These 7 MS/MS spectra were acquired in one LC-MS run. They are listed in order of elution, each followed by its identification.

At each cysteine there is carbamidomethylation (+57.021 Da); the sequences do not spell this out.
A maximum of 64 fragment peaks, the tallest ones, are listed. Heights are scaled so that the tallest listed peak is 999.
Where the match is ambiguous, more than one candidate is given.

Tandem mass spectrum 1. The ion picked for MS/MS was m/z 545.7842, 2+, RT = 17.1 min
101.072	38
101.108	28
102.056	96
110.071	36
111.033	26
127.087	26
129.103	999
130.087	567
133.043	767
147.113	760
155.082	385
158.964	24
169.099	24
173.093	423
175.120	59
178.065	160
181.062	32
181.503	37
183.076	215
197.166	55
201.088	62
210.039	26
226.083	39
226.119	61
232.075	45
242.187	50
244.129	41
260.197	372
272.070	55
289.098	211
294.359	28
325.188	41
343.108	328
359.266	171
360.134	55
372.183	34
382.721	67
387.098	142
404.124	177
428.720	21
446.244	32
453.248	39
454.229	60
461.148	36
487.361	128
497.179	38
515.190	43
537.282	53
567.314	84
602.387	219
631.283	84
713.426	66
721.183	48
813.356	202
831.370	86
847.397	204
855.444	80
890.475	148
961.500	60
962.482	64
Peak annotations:
mz,ion
147.113,y1 +K
260.197,y2 +L
359.266,y3 +V
487.361,y4 +K
602.387,y5 +D
890.475,y7 +CQ
201.088,b2 +EA
831.370,b7
129.103,y1-H2O
130.087,y1-NH3
242.187,y2-H2O
713.426,y6-NH3
183.076,b2-H2O
343.108,b3-H2O
813.356,b7-H2O
102.056,a1
173.093,a2
232.075,AC internal
244.129,DK internal
289.098,CQ internal
360.134,ACQ internal
404.124,CQD internal
101.072,Q immonium
101.108,K immonium
133.043,C(cam) immonium
Candidates:
1. EACQDKVLK (99%)
PTMs: only the fixed ones
Formula: C45H79N13O16S
Bond coverage: 6 of 8
Order not fixed by the main ion series: E1-A2, C3-Q4

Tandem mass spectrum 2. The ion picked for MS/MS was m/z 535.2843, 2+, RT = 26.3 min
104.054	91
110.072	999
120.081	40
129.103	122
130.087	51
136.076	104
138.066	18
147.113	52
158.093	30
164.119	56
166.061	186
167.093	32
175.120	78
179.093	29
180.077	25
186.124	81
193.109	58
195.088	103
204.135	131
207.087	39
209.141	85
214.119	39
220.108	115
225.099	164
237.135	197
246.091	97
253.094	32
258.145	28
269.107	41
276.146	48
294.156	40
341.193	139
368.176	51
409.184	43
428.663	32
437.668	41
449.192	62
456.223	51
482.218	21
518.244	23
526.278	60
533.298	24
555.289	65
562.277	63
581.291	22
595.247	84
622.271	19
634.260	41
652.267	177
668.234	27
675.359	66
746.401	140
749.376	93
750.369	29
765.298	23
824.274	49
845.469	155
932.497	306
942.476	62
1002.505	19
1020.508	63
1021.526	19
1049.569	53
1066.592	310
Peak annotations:
mz,ion
175.120,y1 +R
449.192,y4 +GCG
562.277,y5 +I
675.359,y6 +L
746.401,y7 +A
845.469,y8 +V
932.497,y9 +S
225.099,b2 +HS
158.093,y1-NH3
207.087,b2-H2O
526.278,precursor-H2O 2+
258.145,SVA internal
110.072,H immonium
Candidates:
1. HSVALIGCGR (99%)
PTMs: only the fixed ones
Formula: C44H76N16O13S
Bond coverage: 7 of 9
Order not fixed by the main ion series: G7-G9

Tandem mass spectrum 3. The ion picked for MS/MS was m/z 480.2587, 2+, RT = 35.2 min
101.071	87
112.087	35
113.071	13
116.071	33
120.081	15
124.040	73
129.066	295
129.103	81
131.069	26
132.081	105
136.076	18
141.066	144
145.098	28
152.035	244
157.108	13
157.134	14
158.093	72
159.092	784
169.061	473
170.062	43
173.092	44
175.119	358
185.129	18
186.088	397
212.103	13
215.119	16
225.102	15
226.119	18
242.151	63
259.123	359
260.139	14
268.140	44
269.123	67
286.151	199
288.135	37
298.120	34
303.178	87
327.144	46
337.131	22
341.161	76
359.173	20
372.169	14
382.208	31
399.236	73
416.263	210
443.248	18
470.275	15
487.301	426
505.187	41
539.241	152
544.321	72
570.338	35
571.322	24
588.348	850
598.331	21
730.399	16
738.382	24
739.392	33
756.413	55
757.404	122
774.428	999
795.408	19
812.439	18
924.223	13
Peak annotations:
mz,ion
175.119,y1 +R
303.178,y2 +Q
416.263,y3 +L
487.301,y4 +A
588.348,y5 +T
774.428,y6 +W
186.088,b2 +GQ
372.169,b3 +W
157.108,y1-H2O
286.151,y2-NH3
399.236,y3-NH3
470.275,y4-NH3
570.338,y5-H2O
571.322,y5-NH3
756.413,y6-H2O
757.404,y6-NH3
169.061,b2-NH3
158.093,a2
145.098,TA-CO internal
157.134,AL-CO internal
173.092,TA internal
185.129,AL internal
242.151,LQ internal
260.139,WT-CO internal
288.135,WT internal
341.161,WTA-H2O internal
359.173,WTA internal
101.071,Q immonium
112.087,R-NH3 immonium
159.092,W immonium
Candidates:
1. GQWTALQR (99%)
PTMs: none
Formula: C42H66N14O12
Bond coverage: 6 of 7
Order not fixed by the main ion series: G1-Q2

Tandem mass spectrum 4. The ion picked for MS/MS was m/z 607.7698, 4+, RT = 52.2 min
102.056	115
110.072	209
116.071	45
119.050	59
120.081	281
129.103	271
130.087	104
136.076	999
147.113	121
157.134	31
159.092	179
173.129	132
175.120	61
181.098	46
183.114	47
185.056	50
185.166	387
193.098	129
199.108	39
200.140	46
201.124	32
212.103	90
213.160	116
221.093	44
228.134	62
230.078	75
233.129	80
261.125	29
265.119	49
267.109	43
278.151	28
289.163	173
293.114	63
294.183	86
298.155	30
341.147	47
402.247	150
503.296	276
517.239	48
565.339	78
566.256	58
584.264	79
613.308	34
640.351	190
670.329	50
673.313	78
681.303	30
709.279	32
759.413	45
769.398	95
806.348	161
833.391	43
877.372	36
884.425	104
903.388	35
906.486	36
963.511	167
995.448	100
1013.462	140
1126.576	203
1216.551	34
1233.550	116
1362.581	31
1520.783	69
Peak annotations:
mz,ion
175.120,y1 +R
289.163,y3 +GG
402.247,y4 +I
503.296,y5 +T
640.351,y6 +H
769.398,y7 +E
884.425,y8 +D
1013.462,y9 +E
1233.550,y11 +GY
230.078,b2 +DN
806.348,b6
995.448,y9-H2O
673.313,b5-H2O
193.098,GY-CO internal
221.093,GY internal
228.134,IGG internal
233.129,PY-CO internal
261.125,PY internal
265.119,YE-CO internal
267.109,EH internal
293.114,YE internal
102.056,E immonium
110.072,H immonium
120.081,F immonium
136.076,Y immonium
159.092,W immonium
Candidates:
1. DNWKFDPYEGYEDEHTIGGR (99%)
PTMs: none
Formula: C108H146N28O37
Bond coverage: 11 of 19
Order not fixed by the main ion series: D1-N2, W3-D6, P7-E9, G10-Y11
Apparently also in the isolation window: VLNPNEKDPPTVYGFGHSALFK [z=4] - y1 147.113, b2 213.160, y2 294.183, y5 565.339, y7 759.413, y8 906.486, y9 963.511, y10 1126.576

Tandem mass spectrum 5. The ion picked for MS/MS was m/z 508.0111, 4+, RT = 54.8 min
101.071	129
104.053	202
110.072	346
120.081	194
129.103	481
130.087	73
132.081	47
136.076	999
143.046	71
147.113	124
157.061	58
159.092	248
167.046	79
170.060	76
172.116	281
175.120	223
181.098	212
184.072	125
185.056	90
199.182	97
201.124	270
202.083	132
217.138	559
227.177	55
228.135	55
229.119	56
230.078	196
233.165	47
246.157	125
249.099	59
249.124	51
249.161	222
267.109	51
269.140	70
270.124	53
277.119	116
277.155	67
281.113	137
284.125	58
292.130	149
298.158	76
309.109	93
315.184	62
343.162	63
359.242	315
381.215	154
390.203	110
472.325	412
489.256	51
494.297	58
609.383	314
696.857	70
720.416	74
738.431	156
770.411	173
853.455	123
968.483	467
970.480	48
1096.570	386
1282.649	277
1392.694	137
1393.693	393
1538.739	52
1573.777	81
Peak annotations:
mz,ion
175.120,y1 +R
246.157,y2 +A
359.242,y3 +L
472.325,y4 +L
609.383,y5 +H
738.431,y6 +E
853.455,y7 +D
968.483,y8 +D
1096.570,y9 +K
1282.649,y10 +W
1573.777,y12 +YQ
230.078,b2 +ND
343.162,b3 +I
720.416,y6-H2O
1392.694,y11-H2O
1393.693,y11-NH3
696.857,y11-H2O 2+
202.083,a2
199.182,IL-CO internal
201.124,DI-CO internal
227.177,IL internal
229.119,DI internal
249.099,EH-H2O internal
249.161,LY-CO internal
267.109,EH internal
277.155,LY internal
292.130,YQ internal
315.184,WK internal
101.071,Q immonium
110.072,H immonium
136.076,Y immonium
159.092,W immonium
Candidates:
1. NDILYQWKDDEHLLAR (99%)
PTMs: none
Formula: C91H137N25O28
Bond coverage: 13 of 15
Order not fixed by the main ion series: N1-D2, Y5-Q6

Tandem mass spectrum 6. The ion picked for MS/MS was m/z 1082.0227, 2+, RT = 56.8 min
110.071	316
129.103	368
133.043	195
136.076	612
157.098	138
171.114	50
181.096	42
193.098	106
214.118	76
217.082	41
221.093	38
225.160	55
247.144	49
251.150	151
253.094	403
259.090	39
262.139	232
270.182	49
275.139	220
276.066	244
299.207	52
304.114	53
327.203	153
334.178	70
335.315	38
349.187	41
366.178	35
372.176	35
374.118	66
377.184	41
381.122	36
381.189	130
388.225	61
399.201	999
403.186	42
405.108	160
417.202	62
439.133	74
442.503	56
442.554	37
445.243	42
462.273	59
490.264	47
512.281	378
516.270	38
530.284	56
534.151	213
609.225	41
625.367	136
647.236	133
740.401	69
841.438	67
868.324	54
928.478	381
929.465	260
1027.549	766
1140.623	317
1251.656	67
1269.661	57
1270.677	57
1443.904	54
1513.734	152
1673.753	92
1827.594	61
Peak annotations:
mz,ion
262.139,y2 +DK
399.201,y3 +H
512.281,y4 +I
625.367,y5 +I
740.401,y6 +D
841.438,y7 +T
928.478,y8 +S
1027.549,y9 +V
1140.623,y10 +I
1269.661,y11 +E
1513.734,y13 +DE
1673.753,y14 +C
157.098,b2 +GV
270.182,b3 +L
327.203,b4 +G
490.264,b5 +Y
381.189,y3-H2O
1251.656,y11-H2O
129.103,a2
299.207,a4
462.273,a5
171.114,LG internal
193.098,GY-CO internal
217.082,TD internal
221.093,GY internal
251.150,IH internal
253.094,HD internal
276.066,CD internal
304.114,STD internal
334.178,LGY internal
366.178,IHD internal
372.176,EEI internal
374.118,DEE internal
381.122,GYC internal
405.108,CDE internal
534.151,CDEE internal
110.071,H immonium
133.043,C(cam) immonium
136.076,Y immonium
Candidates:
1. GVLGYCDEEIVSTDIIHDK (99%)
PTMs: only the fixed ones
Formula: C93H147N23O34S
Bond coverage: 15 of 18
Order not fixed by the main ion series: G1-V2, D7-E8, D18-K19

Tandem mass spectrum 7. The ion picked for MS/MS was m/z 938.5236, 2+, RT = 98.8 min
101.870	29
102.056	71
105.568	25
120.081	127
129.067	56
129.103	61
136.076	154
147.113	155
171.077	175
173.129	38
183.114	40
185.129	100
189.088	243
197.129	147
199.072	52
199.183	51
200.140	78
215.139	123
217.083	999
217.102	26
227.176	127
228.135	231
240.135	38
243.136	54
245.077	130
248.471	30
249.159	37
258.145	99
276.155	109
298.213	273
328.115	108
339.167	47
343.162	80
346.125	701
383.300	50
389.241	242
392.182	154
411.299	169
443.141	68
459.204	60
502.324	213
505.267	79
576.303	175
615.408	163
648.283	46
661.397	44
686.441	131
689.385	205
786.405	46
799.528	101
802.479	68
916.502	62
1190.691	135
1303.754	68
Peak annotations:
mz,ion
147.113,y1 +K
276.155,y2 +E
389.241,y3 +L
502.324,y4 +I
615.408,y5 +L
686.441,y6 +A
799.528,y7 +L
1190.691,y10 +DYI
217.083,b2 +TD
346.125,b3 +E
459.204,b4 +I
129.103,y1-H2O
258.145,y2-H2O
199.072,b2-H2O
328.115,b3-H2O
189.088,a2
185.129,LA internal
199.183,IL-CO internal
200.140,IN-CO internal
215.139,EI-CO internal
227.176,IL internal
228.135,IN internal
243.136,EI internal
245.077,DE internal
298.213,ILA internal
343.162,NLD internal
392.182,LDY internal
411.299,ILAL internal
505.267,LDYI internal
102.056,E immonium
136.076,Y immonium
Candidates:
1. TDEINLDYILALILEK (99%)
PTMs: none
Formula: C86H142N18O28
Bond coverage: 11 of 15
Order not fixed by the main ion series: T1-D2, N5-L6, D7-I9

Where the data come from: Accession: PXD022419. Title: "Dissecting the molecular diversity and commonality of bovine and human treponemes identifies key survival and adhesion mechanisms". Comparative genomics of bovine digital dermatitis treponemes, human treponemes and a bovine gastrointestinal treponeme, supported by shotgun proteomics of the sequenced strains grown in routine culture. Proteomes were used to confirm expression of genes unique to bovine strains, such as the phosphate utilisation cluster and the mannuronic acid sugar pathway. The sample: material: cell pellet. Digestion of the proteins employed trypsin. Spectra were acquired on Q Exactive.